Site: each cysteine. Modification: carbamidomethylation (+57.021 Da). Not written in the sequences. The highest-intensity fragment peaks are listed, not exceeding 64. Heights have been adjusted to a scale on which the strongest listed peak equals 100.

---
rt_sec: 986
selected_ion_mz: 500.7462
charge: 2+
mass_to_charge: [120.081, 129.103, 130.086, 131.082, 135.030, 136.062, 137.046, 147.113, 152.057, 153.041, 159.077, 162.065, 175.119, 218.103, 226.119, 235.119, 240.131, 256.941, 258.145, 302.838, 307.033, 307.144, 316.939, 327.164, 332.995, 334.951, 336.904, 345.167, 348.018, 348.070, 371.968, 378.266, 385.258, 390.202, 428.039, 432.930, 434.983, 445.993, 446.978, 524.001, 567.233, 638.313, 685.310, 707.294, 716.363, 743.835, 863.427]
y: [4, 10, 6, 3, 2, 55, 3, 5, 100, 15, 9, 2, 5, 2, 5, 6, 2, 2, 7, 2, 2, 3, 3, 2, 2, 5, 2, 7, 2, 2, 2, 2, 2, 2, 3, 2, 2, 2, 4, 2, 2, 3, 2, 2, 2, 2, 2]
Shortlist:
#1 HPQTFNEK | 90%
Modifications: none | Molecular formula: C44H65N13O14 | Precursor mass error: +0.5 ppm | Backbone bonds with an ion: 5 of 7 | Taxon: Proteus mirabilis | Observed mass: 999.478 Da | Residues whose order the peaks leave open: T4-F5, N6-E7
Fragment matches: 147.113 is y1, 390.202 is y3, 638.313 is y5, 863.427 is y7, 235.119 is b2, 129.103 is y1-H2O, 130.086 is y1-NH3, 258.145 is y2-H2O, 345.167 is b3-H2O, 120.081 is Imm-F

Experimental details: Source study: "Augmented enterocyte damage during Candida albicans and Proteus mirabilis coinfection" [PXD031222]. Species listed for the study: Candida albicans and Proteus mirabilis HI4320. Recorded for this sample: strain: HI4320; medium: KBM cell culture medium; treatment: none (unconditioned medium); time: 5 h. Protease: trypsin. Measured on Q Exactive HF.